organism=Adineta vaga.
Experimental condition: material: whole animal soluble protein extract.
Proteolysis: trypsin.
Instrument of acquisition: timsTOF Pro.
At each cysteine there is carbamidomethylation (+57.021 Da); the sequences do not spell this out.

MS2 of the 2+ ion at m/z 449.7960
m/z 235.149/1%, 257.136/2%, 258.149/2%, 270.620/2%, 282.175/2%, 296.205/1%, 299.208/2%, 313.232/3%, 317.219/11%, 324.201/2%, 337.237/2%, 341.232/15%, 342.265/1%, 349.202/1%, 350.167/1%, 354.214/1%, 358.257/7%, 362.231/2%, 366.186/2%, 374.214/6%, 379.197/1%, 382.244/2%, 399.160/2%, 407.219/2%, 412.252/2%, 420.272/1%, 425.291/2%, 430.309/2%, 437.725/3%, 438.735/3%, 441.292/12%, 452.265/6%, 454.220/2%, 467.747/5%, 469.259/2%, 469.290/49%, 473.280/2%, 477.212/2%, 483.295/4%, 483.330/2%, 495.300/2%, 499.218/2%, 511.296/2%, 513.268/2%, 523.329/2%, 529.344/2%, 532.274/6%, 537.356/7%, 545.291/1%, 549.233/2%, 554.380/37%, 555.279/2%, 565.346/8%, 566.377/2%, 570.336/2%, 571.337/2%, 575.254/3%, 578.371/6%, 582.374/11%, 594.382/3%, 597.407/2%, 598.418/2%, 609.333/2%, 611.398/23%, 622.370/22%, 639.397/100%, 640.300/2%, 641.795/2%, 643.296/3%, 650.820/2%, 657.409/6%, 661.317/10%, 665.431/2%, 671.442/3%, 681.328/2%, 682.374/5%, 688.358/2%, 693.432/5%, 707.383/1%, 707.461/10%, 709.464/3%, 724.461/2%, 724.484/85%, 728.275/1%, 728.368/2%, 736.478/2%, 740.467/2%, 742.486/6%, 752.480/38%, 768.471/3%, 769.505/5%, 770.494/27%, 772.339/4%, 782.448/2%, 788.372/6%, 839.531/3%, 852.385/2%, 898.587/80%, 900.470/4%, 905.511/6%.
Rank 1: RAIQLGLK
ID confidence: 99%
Also possible: none
Formula: C40H75N13O10
Calculated mass: 897.5760 Da
Precursor error: +1.6 ppm
Explained intensity: 68%
Cleavages seen: 7 of 7
Residues whose order the peaks leave open: none
What each peak is:
  639.397 b6
  724.484 a7
  898.587 precursor
  469.290 b4
  752.480 b7
  554.380 a5
  611.398 a6
  622.370 b6-17
  341.232 b3
  441.292 a4
  582.374 b5
  317.219 y3
  565.346 b5-17
  742.486 y7
  452.265 b4-17
  671.442 y6
  313.232 a3
  299.208 y3-18
  430.309 y4
  324.201 b3-17
  235.149 b4(2+)